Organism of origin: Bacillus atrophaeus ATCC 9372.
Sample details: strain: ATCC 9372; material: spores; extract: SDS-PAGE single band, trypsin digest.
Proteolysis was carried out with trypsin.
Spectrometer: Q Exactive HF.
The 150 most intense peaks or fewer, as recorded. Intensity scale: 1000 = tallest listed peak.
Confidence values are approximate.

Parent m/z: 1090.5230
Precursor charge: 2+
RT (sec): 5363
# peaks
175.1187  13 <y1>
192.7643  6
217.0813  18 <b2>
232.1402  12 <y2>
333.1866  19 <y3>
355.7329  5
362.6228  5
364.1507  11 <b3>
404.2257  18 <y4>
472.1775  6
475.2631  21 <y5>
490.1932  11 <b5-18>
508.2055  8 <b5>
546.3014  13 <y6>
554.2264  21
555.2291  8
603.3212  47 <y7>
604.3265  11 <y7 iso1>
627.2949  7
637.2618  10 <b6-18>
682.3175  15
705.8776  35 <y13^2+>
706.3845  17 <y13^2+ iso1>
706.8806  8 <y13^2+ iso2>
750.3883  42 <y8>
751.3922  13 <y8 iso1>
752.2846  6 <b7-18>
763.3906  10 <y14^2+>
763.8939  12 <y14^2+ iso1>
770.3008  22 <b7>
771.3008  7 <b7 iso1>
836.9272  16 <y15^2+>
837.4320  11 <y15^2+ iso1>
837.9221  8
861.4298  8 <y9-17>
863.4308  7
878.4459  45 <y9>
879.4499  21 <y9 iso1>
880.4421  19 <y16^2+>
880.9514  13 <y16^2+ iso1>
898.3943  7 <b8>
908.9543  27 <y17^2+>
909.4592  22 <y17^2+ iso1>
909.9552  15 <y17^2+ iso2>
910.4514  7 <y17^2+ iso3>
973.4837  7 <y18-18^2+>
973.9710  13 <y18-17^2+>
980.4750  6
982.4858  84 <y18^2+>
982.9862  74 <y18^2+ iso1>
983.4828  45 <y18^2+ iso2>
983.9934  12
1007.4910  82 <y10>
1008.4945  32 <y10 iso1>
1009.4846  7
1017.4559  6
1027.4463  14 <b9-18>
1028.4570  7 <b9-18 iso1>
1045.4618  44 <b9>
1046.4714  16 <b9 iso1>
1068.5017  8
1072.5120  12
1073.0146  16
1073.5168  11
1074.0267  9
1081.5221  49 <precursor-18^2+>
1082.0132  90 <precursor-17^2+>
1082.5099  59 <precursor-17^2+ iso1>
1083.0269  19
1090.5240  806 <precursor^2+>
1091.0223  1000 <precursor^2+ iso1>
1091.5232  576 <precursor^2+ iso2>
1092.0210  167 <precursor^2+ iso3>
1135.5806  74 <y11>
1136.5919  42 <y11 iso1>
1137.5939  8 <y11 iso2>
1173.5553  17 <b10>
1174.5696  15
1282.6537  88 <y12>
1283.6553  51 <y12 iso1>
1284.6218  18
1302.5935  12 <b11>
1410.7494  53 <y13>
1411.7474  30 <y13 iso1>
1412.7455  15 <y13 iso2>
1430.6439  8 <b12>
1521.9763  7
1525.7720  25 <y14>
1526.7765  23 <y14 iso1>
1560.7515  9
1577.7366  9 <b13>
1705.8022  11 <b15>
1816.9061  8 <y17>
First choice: SEFGSFDKFKEQFGAAATGR [0.99]
Calculated monoisotopic mass: 2179.0334 Da
Bond coverage: 18 of 19
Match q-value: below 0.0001
From protein: Superoxide dismutase (BATR1942_10825, A0ABM5LYY9)
Residues: 107-126
Measured neutral mass: 2179.031 Da
Residues the ladder does not order: S1-E2